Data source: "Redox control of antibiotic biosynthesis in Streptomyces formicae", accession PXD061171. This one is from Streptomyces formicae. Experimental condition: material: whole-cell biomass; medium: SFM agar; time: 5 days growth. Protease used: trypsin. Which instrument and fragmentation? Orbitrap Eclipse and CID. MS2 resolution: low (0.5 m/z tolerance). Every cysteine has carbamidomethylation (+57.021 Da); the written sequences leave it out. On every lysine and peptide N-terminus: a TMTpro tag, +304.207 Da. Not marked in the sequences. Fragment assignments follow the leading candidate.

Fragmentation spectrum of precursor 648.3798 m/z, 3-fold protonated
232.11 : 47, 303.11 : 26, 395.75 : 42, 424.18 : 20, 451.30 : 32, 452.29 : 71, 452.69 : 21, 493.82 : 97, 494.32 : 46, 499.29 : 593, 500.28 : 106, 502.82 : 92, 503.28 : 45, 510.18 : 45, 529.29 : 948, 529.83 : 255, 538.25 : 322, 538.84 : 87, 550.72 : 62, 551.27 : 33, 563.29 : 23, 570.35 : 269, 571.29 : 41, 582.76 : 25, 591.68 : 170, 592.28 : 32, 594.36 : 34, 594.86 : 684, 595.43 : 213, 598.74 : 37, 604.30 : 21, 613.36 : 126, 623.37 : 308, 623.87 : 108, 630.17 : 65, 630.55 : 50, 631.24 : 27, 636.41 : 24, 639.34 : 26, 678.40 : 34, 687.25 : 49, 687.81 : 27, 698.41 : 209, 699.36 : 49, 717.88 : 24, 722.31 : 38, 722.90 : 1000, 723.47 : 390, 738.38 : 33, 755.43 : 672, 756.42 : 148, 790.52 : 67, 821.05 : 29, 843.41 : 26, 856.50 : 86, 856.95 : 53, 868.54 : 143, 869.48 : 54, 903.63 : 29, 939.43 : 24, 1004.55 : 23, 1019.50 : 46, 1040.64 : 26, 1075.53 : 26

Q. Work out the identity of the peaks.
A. 232.11 -> y(2) +GR, 303.11 -> y(3) +A, 499.29 -> y(5) +PV, 570.35 -> y(6) +A, 698.41 -> y(7) +Q, 755.43 -> y(8) +G, 868.54 -> y(9) +L, 1040.64 -> y(11) +TA, 790.52 -> b(5), 903.63 -> b(6) +L, 1004.55 -> b(7) +T, 502.82 -> b(7) 2+, 538.25 -> b(8) 2+ +A, 594.86 -> b(9) 2+ +L, 623.37 -> b(10) 2+ +G, 722.90 -> b(12) 2+ +QA, 821.05 -> b(14) 2+ +PV, 856.50 -> b(15) 2+ +A, 738.38 -> y(8)-NH3, 529.29 -> b(8)-H2O 2+, 500.28 -> y(5) 13C, 571.29 -> y(6) 13C, 699.36 -> y(7) 13C, 756.42 -> y(8) 13C, 869.48 -> y(9) 13C

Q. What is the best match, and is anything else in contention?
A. SLDAVLTALGQAPVAGR (firm)

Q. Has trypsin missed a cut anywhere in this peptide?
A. The peptide contains none.

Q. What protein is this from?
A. Uncharacterized protein (KY5_5511c, A0A291QFP1), residues 63 to 79.

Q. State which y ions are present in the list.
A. y2, y3, y5, y6, y7, y8, y9 and y11.